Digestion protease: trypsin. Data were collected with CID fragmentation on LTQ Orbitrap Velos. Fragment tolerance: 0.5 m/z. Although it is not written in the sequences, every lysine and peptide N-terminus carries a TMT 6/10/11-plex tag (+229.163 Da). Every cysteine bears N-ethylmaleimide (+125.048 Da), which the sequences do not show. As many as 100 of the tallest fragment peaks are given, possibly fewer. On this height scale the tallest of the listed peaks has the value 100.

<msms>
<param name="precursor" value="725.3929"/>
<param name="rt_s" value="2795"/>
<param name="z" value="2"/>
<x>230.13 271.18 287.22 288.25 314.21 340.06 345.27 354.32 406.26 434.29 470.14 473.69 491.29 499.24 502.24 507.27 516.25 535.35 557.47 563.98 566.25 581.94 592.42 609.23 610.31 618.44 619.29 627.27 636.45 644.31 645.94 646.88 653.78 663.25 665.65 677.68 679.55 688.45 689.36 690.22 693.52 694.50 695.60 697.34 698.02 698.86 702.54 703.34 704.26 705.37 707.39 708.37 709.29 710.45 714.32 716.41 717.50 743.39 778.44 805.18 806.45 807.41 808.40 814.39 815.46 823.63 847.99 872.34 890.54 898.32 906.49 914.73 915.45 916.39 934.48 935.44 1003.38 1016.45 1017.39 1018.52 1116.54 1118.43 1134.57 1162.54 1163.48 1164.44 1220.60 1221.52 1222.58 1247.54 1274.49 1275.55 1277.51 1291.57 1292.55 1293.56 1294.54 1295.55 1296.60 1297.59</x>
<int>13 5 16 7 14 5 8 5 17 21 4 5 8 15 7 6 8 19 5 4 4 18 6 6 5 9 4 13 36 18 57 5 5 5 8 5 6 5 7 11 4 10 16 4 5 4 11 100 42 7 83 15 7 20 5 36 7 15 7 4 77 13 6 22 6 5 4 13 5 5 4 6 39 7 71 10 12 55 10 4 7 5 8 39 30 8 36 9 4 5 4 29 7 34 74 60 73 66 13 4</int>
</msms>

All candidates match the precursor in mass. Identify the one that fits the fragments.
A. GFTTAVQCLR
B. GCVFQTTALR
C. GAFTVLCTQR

GFTTAVQCLR, option A.

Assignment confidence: 0.99
Explained peaks:
271.18 → y2-NH3+
287.22 → b1+
406.26 → a2+
434.29 → b2+
499.24 → y3-NH3+
507.27 → a3+
516.25 → y3+
535.35 → b3+
618.44 → b4-H2O+
627.27 → y4-NH3+
636.45 → b4+
644.31 → y4+
689.36 → b5-H2O+
707.39 → b5+
708.37 → b5+ M+1
716.41 → parent-H2O++
743.39 → y5+
778.44 → a6+
806.45 → b6+
807.41 → b6+ M+1
814.39 → y6+
815.46 → y6+ M+1
906.49 → a7+
915.45 → y7+
934.48 → b7+
935.44 → b7+ M+1
1016.45 → y8+
1017.39 → y8+ M+1
1134.57 → a8+
1162.54 → b8+
1275.55 → b9+